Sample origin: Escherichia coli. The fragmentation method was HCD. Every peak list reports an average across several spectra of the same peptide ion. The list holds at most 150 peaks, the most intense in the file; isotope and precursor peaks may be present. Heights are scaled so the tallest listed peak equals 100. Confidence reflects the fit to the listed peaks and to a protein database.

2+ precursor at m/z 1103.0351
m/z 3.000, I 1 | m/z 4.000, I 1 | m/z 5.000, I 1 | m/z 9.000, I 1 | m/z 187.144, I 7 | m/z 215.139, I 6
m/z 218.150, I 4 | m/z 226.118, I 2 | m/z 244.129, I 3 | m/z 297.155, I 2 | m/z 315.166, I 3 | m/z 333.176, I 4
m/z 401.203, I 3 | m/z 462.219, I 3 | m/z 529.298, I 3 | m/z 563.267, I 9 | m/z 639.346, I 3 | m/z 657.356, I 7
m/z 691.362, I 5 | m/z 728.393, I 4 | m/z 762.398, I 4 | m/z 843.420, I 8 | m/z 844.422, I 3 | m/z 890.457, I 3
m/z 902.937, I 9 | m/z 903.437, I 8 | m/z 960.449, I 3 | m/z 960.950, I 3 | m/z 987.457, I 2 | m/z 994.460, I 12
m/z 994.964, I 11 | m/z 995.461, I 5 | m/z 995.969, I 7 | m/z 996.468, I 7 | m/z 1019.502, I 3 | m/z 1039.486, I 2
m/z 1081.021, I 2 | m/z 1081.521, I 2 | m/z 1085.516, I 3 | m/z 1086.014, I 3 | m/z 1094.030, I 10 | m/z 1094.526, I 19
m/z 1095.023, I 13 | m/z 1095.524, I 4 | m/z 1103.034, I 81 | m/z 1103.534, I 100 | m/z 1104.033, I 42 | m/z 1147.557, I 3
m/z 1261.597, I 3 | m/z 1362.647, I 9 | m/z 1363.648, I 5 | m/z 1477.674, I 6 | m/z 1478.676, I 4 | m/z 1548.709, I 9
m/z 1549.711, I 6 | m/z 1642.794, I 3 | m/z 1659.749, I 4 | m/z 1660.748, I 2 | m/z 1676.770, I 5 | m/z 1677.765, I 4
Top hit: TIADKQADTNQEQAKTEDAK, probability 0.99
Calculated mass: 2204.0557 Da
Intensity explained: 95%
Protein's organism: Escherichia coli
Residues the ladder does not order: T1-I2, A19-K20
Assignments: 218.15 y2, 333.18 y3, 462.22 y4, 563.27 y5, 691.36 y6, 762.40 y7, 890.46 y8, 1019.50 y9, 1147.56 y10, 1261.60 y11, 1362.65 y12, 1477.67 y13, 1548.71 y14, 1676.77 y15, 902.94 y16 2+, 960.45 y17 2+, 215.14 b2, 401.20 b4, 529.30 b5, 657.36 b6, 728.39 b7, 843.42 b8, 1642.79 b15, 994.46 b18 2+, 315.17 y3-H2O, 1659.75 y15-NH3, 987.46 y18-NH3 2+, 639.35 b6-H2O, 187.14 a2, 1094.03 prec-H2O 2+, 1094.53 prec-NH3 2+, 1103.03 prec 2+, 244.13 int DK, 844.42 b8 13C, 903.44 y16 2+ 13C, 960.95 y17 2+ 13C, 994.96 b18 2+ 13C, 995.46 b18 2+ 13C2, 995.97 b18 2+ 13C3, 1095.02 prec-NH3 2+ 13C, 1095.52 prec-NH3 2+ 13C2, 1103.53 prec 2+ 13C, 1104.03 prec 2+ 13C2, 1363.65 y12 13C, 1478.68 y13 13C, 1549.71 y14 13C, 1660.75 y15-NH3 13C, 1677.77 y15 13C